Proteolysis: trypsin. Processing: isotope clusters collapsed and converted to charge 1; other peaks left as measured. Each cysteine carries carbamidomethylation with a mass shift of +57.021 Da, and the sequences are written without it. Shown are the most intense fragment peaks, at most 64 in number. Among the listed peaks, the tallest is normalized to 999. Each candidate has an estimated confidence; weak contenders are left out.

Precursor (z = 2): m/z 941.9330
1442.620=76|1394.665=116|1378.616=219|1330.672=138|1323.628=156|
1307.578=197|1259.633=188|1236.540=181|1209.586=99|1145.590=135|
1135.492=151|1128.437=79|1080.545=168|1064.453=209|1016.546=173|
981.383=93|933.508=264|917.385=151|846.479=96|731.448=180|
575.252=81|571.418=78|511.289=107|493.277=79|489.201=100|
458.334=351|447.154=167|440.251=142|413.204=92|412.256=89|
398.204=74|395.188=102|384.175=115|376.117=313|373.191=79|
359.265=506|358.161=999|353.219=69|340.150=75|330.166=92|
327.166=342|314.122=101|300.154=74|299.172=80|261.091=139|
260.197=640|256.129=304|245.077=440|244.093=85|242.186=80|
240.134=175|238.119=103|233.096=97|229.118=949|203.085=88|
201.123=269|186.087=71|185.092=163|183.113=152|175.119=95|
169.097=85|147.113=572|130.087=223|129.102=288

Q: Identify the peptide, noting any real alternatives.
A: LDEMANEM(ox)SDCIVVLK
How sure: 99%

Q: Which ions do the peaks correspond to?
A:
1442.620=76 ?|1394.665=116 y12|1378.616=219 ?|1330.672=138 y12-CH4SO|1323.628=156 y11|
1307.578=197 ?|1259.633=188 y11-CH4SO|1236.540=181 ?|1209.586=99 y10|1145.590=135 y10-CH4SO|
1135.492=151 ?|1128.437=79 ?|1080.545=168 y9|1064.453=209 ?|1016.546=173 y9-CH4SO|
981.383=93 ?|933.508=264 y8|917.385=151 ?|846.479=96 y7|731.448=180 y6|
575.252=81 ?|571.418=78 y5|511.289=107 ?|493.277=79 ?|489.201=100 b4|
458.334=351 y4|447.154=167 int DEMA|440.251=142 ?|413.204=92 ?|412.256=89 ?|
398.204=74 ?|395.188=102 ?|384.175=115 ?|376.117=313 int DEM|373.191=79 int CIV|
359.265=506 y3|358.161=999 b3|353.219=69 ?|340.150=75 b3-H2O|330.166=92 a3|
327.166=342 ?|314.122=101 ?|300.154=74 ?|299.172=80 ?|261.091=139 int EM|
260.197=640 y2|256.129=304 ?|245.077=440 int DE|244.093=85 int NE|242.186=80 y2-H2O|
240.134=175 ?|238.119=103 ?|233.096=97 int EM-CO|229.118=949 b2|203.085=88 int MA|
201.123=269 a2|186.087=71 int AN|185.092=163 ?|183.113=152 ?|175.119=95 ?|
169.097=85 ?|147.113=572 y1|130.087=223 y1-NH3|129.102=288 y1-H2O

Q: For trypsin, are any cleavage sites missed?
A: No missed cleavages.